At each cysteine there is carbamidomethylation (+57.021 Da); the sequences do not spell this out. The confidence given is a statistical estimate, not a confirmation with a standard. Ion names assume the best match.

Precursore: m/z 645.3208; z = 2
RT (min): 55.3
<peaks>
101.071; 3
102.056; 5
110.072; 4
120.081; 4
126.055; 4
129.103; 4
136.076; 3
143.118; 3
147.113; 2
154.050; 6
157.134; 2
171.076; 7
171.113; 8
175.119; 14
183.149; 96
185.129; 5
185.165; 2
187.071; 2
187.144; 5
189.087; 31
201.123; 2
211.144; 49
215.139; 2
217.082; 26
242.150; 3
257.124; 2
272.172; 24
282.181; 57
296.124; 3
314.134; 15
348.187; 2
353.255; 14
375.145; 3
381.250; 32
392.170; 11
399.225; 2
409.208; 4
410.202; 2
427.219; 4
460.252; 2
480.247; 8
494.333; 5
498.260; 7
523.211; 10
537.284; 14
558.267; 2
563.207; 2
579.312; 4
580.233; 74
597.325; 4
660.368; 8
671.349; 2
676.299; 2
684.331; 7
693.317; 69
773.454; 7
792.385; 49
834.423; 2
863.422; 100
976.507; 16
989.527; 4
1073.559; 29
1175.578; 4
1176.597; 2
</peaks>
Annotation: y8+ at 863.422; int PI-CO at 183.149; y5+ at 580.233; y6+ at 693.317; int PIA at 282.181; y7+ at 792.385; int PI at 211.144; int PIAV at 381.250; a2+ at 189.087; y10+ at 1073.559; b2+ at 217.082; y9+ at 976.507; b3+ at 314.134; y1+ at 175.119; y10++ at 537.284; y3+ at 392.170; y4+ at 523.211; b5-H2O+ at 480.247; int AV at 171.113; b5+ at 498.260; immonium E at 102.056; int IA at 185.129; int PIAVI at 494.333; b4+ at 427.219; b6+ at 597.325; b6-H2O+ at 579.312; b4-H2O+ at 409.208; int AV-CO at 143.118; y3-NH3+ at 375.145; b3-H2O+ at 296.124; y5-NH3+ at 563.207; int IA-CO at 157.134; a4+ at 399.225
First choice: SEPIAVIGMGCR
Posterior probability: 0.99
Formula: C53H92N16O17S2
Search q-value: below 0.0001
From protein: Polyketide synthase (MXAN_4292, Q1D4F6)
Position in protein: 29-40
Species: Myxococcus xanthus
Observed mass: 1288.627 Da
Order taken from the database: S1-E2, G10-C11

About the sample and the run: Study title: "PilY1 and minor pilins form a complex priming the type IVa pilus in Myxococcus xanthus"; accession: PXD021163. Derived from Myxococcus xanthus DK 1622. Conditions of this sample: strain: DK1622 derivative. Protein digestion was performed with trypsin. MS used: Q Exactive.